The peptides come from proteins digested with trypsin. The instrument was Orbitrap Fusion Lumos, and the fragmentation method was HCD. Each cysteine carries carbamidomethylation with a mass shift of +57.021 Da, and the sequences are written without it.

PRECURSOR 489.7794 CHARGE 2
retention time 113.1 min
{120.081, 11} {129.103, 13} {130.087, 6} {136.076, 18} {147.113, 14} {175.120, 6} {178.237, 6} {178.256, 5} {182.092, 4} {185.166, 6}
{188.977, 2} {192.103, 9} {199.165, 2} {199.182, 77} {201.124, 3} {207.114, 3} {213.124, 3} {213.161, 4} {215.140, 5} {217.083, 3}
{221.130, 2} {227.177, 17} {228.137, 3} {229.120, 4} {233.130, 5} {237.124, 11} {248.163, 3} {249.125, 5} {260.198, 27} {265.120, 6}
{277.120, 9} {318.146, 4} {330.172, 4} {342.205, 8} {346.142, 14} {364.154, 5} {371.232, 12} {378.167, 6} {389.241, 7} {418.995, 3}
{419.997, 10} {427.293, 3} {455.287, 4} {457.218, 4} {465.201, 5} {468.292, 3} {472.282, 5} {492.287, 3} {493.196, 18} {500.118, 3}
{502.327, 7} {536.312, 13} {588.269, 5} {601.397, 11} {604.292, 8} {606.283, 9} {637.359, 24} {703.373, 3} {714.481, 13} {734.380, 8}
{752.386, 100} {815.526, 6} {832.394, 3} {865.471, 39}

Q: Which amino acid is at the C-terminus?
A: K, lysine.

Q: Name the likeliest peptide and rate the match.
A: LLDTFELK 99%

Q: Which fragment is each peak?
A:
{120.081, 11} [Imm-F] {129.103, 13} [y1-H2O] {130.087, 6} [y1-NH3] {136.076, 18} [none] {147.113, 14} [y1] {175.120, 6} [none] {178.237, 6} [none] {178.256, 5} [none] {182.092, 4} [none] {185.166, 6} [none]
{188.977, 2} [none] {192.103, 9} [none] {199.165, 2} [none] {199.182, 77} [a2] {201.124, 3} [int(LD-CO)] {207.114, 3} [none] {213.124, 3} [none] {213.161, 4} [none] {215.140, 5} [none] {217.083, 3} [int(DT)]
{221.130, 2} [int(TF-CO)] {227.177, 17} [b2] {228.137, 3} [none] {229.120, 4} [int(LD)] {233.130, 5} [none] {237.124, 11} [none] {248.163, 3} [none] {249.125, 5} [int(TF)] {260.198, 27} [y2] {265.120, 6} [none]
{277.120, 9} [int(FE)] {318.146, 4} [none] {330.172, 4} [none] {342.205, 8} [b3] {346.142, 14} [int(DTF-H2O)] {364.154, 5} [int(DTF)] {371.232, 12} [y3-H2O] {378.167, 6} [int(TFE)] {389.241, 7} [y3] {418.995, 3} [none]
{419.997, 10} [none] {427.293, 3} [none] {455.287, 4} [none] {457.218, 4} [none] {465.201, 5} [none] {468.292, 3} [none] {472.282, 5} [none] {492.287, 3} [none] {493.196, 18} [int(DTFE)] {500.118, 3} [none]
{502.327, 7} [none] {536.312, 13} [y4] {588.269, 5} [none] {601.397, 11} [none] {604.292, 8} [none] {606.283, 9} [none] {637.359, 24} [y5] {703.373, 3} [none] {714.481, 13} [none] {734.380, 8} [y6-H2O]
{752.386, 100} [y6] {815.526, 6} [none] {832.394, 3} [none] {865.471, 39} [y7]